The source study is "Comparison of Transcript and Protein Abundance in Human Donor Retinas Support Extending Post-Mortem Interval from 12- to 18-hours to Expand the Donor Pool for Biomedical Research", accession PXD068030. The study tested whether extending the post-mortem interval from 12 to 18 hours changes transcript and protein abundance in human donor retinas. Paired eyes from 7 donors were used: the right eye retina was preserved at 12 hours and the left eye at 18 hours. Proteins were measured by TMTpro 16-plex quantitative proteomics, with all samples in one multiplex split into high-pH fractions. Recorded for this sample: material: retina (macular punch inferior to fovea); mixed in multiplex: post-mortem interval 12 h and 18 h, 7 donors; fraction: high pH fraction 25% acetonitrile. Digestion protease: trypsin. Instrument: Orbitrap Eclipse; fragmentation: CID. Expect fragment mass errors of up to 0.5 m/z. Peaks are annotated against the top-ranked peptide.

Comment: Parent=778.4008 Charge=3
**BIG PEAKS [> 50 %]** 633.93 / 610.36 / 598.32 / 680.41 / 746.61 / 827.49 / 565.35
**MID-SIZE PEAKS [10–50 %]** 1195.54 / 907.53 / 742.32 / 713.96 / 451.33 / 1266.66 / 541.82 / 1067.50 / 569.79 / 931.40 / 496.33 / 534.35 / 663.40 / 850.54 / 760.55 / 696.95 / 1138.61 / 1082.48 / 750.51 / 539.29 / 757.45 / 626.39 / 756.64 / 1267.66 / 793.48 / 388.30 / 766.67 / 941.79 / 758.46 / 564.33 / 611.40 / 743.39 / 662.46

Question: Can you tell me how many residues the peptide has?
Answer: Residues: 17.

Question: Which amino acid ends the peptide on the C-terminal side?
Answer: It is lysine (K).

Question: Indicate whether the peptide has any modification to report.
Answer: Yes, list a TMTpro tag on the N-terminus, carbamidomethylation on C7, carbamidomethylation on C11 and a TMTpro tag on K17.

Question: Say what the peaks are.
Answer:
451.33	y1
565.35	y2
680.41	y3
793.48	y4
850.54	y5
907.53	y6
1067.50	y7
534.35	y7++
1138.61	y8
569.79	y8++
626.39	y9++
539.29	b2
610.36	b3
1082.48	b8
541.82	b8++
1195.54	b9
598.32	b9++
1266.66	b10
633.93	b10++
713.96	b11++
827.49	b14++
941.79	b16++
663.40	y3-NH3
742.32	b12++ or y11++
611.40	b3 isotope
1267.66	b10 isotope

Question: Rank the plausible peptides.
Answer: (+304.21)-AYAPSGC(+57.02)AIAC(+57.02)GGLDNK(+304.21) (very high, 99%)

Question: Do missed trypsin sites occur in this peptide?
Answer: Missed cleavages: none.

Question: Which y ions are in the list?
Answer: y1, y2, y3, y4, y5, y6, y7, y8 and y9.

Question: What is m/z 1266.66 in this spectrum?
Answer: The peak at m/z 1266.66 is b10: the first 10 residues (AYAPSGCAIA), charge 1+.

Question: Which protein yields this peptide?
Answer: Guanine nucleotide-binding protein subunit beta-5 (GNB5, O14775), residues 154 to 170.